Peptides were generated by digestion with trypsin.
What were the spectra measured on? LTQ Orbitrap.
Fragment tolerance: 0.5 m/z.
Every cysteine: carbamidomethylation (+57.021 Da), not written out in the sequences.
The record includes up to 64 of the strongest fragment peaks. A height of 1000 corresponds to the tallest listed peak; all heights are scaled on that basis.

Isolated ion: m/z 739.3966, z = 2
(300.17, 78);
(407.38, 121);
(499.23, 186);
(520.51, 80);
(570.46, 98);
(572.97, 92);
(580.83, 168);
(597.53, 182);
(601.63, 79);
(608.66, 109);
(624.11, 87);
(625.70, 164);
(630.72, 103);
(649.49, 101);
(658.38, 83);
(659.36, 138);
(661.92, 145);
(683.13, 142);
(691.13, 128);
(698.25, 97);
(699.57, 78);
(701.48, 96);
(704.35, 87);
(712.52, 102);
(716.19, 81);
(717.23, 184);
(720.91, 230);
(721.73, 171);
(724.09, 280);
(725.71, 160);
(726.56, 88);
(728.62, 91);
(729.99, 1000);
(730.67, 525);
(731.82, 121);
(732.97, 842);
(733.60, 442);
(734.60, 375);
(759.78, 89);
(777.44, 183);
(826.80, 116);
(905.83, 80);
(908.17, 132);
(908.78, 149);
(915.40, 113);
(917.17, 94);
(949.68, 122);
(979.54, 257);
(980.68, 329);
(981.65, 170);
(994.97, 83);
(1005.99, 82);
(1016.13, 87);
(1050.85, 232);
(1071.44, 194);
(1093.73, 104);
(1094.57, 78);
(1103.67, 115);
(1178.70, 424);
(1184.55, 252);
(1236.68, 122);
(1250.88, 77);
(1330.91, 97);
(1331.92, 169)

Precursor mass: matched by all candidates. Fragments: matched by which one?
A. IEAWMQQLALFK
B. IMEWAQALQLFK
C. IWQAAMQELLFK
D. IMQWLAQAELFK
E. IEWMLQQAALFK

C. Tally of matched b and y ions: 6 for A, 6 for B, 16 for C, 5 for D and 5 for E.

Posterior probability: 99%
Assignments: 729.99 precursor-H2O++ | 1178.70 y10 | 979.54 y8 | 1184.55 b10 | 1071.44 b9 | 499.23 b4 | 777.44 y6 | 407.38 y3 | 649.49 y5 | 570.46 b5 | 701.48 b6 | 520.51 y4 | 300.17 b2